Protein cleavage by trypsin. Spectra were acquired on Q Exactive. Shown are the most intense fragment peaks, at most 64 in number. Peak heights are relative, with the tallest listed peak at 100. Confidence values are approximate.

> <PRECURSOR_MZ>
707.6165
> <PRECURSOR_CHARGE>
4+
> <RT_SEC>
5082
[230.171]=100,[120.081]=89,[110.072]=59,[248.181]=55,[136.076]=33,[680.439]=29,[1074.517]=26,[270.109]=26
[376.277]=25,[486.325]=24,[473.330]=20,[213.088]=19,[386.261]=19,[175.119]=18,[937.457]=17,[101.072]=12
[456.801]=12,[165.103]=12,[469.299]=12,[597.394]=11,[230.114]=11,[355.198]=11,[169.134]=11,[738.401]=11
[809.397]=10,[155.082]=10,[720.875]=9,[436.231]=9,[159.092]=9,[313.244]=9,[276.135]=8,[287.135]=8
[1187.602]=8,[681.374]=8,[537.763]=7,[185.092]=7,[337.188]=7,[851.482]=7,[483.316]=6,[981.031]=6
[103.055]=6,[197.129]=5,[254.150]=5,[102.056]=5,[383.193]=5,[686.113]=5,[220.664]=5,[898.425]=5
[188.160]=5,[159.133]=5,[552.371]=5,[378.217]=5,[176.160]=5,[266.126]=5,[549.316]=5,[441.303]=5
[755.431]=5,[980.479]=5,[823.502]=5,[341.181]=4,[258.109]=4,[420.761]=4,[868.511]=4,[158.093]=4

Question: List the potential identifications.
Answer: QK[TMT6plex]PDGIFQEDGPVIHQEMIGGFR
P(correct): 99%

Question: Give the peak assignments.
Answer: whole tag at 230.17 | F immonium at 120.08 | H immonium at 110.07 | y9 at 1074.52 | int PDG at 270.11 | b2 at 486.33 | y1 at 175.12 | y8 at 937.46 | a1 at 101.07 | b2-NH3 at 469.30 | b5-NH3 at 738.40 | y7 at 809.40 | y13²⁺ at 720.88 | y4 at 436.23 | y10 at 1187.60 | b4-NH3 at 681.37 | y9²⁺ at 537.76 | b6-NH3 at 851.48 | int GPV at 254.15 | E immonium at 102.06 | int PDGI at 383.19 | y16-NH3²⁺ at 898.43 | b5²⁺ at 378.22 | y5 at 549.32 | b5 at 755.43 | y17²⁺ at 980.48 | b6 at 868.51 | y1-NH3 at 158.09

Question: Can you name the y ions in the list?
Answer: y1, y4, y5, y7, y8, y9, y10, y13 and y17.

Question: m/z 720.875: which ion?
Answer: Peak m/z 720.875 -> y13²⁺: the last 13 residues (GPVIHQEMIGGFR), charge 2+.

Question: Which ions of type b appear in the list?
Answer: b2, b5 and b6.